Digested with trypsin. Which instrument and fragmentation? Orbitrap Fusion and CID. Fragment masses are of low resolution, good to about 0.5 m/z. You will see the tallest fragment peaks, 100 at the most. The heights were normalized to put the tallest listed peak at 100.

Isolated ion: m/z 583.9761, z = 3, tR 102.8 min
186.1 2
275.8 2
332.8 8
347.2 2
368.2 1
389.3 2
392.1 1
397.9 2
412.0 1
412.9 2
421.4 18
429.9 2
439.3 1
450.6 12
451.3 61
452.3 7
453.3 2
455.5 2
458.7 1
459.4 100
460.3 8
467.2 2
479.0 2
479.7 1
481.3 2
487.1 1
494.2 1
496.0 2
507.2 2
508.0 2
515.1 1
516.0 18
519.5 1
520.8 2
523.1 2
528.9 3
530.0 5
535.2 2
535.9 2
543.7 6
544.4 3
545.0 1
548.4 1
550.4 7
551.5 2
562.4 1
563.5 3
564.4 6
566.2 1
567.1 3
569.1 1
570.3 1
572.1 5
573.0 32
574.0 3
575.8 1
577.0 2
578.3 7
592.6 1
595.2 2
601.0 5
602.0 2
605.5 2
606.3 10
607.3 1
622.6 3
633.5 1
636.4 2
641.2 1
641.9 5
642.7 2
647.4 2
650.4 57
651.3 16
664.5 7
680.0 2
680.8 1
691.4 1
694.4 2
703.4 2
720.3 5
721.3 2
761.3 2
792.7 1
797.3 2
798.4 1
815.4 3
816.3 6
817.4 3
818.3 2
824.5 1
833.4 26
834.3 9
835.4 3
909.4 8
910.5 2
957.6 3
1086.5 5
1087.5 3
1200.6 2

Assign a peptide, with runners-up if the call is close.
SSGC(+57.02)DVNLPGVNVK(+304.21)
Estimated confidence: high

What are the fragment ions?
459.4 -> y6^2; 451.3 -> y1; 650.4 -> b13^2; 573.0 -> y8^2; 833.4 -> b8; 516.0 -> y7^2; 606.3 -> b6; 834.3 -> b8 13C; 332.8 -> y3^2; 452.3 -> y1 13C; 664.5 -> y3; 550.4 -> y2; 543.7 -> b11^2; 816.3 -> b8-17; 1086.5 -> b11; 601.0 -> b12^2; 720.3 -> b7; 817.4 -> b8-17 13C; 1087.5 -> b11 13C; 815.4 -> b8-18; 622.6 -> y9^2; 721.3 -> b7 13C; 507.2 -> b5; 551.5 -> y2 13C; 607.3 -> b6 13C

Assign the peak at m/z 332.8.
The peak at m/z 332.8 is the ion y3^2, which here means the last 3 residues (NVK), charge 2+.

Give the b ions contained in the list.
b5, b6, b7, b8, b11, b12 and b13.

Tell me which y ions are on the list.
y1, y2, y3, y6, y7, y8 and y9.

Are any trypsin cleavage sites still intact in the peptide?
None were missed.